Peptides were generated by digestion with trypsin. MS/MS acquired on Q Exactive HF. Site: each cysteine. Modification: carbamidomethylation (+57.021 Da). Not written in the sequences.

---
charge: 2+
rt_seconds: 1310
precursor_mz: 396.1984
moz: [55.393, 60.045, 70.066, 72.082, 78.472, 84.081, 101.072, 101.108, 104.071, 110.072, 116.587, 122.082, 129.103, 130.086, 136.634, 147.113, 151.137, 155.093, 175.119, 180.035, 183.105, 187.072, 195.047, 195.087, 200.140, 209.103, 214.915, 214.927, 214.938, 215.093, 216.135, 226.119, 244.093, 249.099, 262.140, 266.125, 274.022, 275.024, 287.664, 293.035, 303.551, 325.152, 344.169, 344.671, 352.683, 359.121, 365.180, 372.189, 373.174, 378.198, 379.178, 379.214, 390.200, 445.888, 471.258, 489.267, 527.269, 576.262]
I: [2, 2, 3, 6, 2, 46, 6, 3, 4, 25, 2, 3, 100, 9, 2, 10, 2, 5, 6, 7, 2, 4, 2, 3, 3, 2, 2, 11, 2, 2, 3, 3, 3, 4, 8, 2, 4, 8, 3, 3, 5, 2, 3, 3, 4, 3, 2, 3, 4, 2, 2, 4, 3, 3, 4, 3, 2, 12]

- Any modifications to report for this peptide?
  Negative.

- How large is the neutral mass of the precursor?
  790.382 Da, i.e. (m/z − 1.00728) × 2.

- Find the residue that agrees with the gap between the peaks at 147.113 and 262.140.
  With a residue mass of 115.027, aspartate (D) matches the gap of 115.027.

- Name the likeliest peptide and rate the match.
  1. SKADQDK, probability 0.95

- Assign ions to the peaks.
  60.045 a1, 84.081 K-NH3 immonium, 101.072 Q immonium, 101.108 K immonium, 129.103 y1-H2O, 130.086 y1-NH3, 147.113 y1, 216.135 b2, 262.140 y2, 344.169 y6-NH3^2, 352.683 y6^2, 372.189 y3-H2O, 373.174 y3-NH3, 390.200 y3, 576.262 y5

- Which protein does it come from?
  Elongation factor G (fusA, P68790), residues 416 to 422; number of other genes with the same peptide: 1.

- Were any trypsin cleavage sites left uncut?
  1 skipped, after K2.